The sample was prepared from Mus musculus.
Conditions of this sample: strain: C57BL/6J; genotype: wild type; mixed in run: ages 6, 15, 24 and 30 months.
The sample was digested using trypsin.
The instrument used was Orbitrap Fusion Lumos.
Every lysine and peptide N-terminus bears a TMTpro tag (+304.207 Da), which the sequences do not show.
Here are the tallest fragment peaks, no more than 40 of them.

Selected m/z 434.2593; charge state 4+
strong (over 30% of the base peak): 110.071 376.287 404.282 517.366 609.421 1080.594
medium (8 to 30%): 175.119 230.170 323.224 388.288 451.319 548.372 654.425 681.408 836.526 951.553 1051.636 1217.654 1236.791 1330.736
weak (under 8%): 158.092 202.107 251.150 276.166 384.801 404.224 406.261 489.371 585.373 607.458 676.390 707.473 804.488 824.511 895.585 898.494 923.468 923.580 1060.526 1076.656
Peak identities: 175.119 y1+ +R | 276.166 y2+ +T | 404.224 y3+ +Q | 836.526 y4+ +K | 951.553 y5+ +D | 1080.594 y6+ +E | 1217.654 y7+ +H | 1330.736 y8+ +L | 404.282 b1+ +V | 517.366 b2+ +L | 654.425 b3+ +H | 898.494 b5+ +ED | 158.092 y1-NH3+ | 376.287 a1+ | 489.371 a2+ | 251.150 internal-LH | 676.390 internal-DKQ | 110.071 imm(H)
Suggested sequence: VLHEDKQTR (prob. 99%)
PTMs: only the fixed ones
Formula: C63[13C]14H130N18[15N]4O22
Matched intensity: 72%
Cleavages seen: 8 of 8
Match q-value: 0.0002
Precursor neutral mass: 1733.008 Da
Order not shown by the fragments: none